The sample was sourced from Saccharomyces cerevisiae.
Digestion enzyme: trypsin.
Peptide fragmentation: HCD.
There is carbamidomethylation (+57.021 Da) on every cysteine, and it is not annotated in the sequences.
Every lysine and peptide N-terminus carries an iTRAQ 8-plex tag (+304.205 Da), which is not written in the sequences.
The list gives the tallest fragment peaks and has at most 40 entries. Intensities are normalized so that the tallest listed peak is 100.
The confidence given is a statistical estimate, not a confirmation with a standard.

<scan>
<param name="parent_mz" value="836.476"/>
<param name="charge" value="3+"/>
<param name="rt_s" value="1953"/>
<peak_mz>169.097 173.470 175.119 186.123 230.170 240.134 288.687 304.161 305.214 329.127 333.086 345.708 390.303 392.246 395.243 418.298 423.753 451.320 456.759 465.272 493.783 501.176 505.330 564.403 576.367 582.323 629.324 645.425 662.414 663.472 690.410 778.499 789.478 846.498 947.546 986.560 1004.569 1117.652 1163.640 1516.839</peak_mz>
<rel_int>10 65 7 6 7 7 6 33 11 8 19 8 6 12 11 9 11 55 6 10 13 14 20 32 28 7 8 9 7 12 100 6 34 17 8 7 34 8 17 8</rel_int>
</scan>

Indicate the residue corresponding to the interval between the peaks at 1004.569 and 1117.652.
The spacing of 113.083 matches leucine or isoleucine (L/I), whose residue mass is 113.084.

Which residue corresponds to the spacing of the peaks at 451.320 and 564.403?
Spacing 113.083 -> leucine or isoleucine (L/I), residue mass 113.084.

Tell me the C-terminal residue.
K = lysine.

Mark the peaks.
169.097 is internal AP, 240.134 is internal APA, 305.214 is cleaved tag, 329.127 is internal PAC, 333.086 is internal CGD, 392.246 is b1, 451.320 is y1, 501.176 is internal PACGD, 505.330 is b2, 564.403 is y2, 576.367 is b3, 582.323 is y8^2, 662.414 is a4, 663.472 is y3, 690.410 is b4, 778.499 is y4, 789.478 is b5, 846.498 is b6, 947.546 is b7, 986.560 is b8-H2O, 1004.569 is b8, 1117.652 is b9, 1163.640 is y8

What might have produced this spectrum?
SLANVGTGIVGAPACGDVIK (high)

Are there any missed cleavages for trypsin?
No missed cleavages.

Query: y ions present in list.
y1, y2, y3, y4 and y8.

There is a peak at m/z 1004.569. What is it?
Ion: b8. m/z: 1004.569. Corresponds to the first 8 residues (SLANVGTG), charge 1+.